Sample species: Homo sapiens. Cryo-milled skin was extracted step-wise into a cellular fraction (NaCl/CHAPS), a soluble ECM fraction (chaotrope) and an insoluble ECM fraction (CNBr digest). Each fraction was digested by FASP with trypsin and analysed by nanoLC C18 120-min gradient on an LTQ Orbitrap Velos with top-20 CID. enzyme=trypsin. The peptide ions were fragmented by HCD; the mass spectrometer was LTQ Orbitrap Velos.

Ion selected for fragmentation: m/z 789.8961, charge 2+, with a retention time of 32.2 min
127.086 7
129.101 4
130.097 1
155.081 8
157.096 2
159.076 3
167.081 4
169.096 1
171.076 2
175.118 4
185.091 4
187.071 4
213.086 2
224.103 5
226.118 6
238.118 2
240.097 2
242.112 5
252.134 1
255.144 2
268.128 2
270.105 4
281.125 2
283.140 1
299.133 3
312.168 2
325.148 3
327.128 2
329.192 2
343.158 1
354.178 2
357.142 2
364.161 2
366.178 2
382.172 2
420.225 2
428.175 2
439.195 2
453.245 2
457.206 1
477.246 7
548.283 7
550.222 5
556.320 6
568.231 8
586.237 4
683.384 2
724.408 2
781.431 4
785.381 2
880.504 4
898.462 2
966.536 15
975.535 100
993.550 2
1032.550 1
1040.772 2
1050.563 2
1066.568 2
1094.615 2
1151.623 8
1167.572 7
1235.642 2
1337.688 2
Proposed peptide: GETGPSGP[+15.9949]VGPAGAVGPR (90%)
Modified residues: oxidation on P8
Error: -1.4 ppm
Explained intensity: 17%
Cleavages seen: 9 of 17
From protein: Collagen alpha-2(I) chain (COL1A2, P08123)
Protein's organism: Homo sapiens
Precursor neutral mass: 1577.778 Da
Order taken from the database: G1-E2, T3-S6, P11-A12, G13-V15, G16-P17
Annotation: 159.076 a2 | 175.118 y1 | 187.071 b2 | 255.144 y2-NH3 | 270.105 b3-H2O | 312.168 y3-NH3 | 327.128 b4-H2O | 329.192 y3 | 556.320 y6 | 568.231 b7-H2O | 586.237 b7 | 724.408 y8 | 781.431 y9 | 880.504 y10 | 993.550 y11 | 1050.563 y12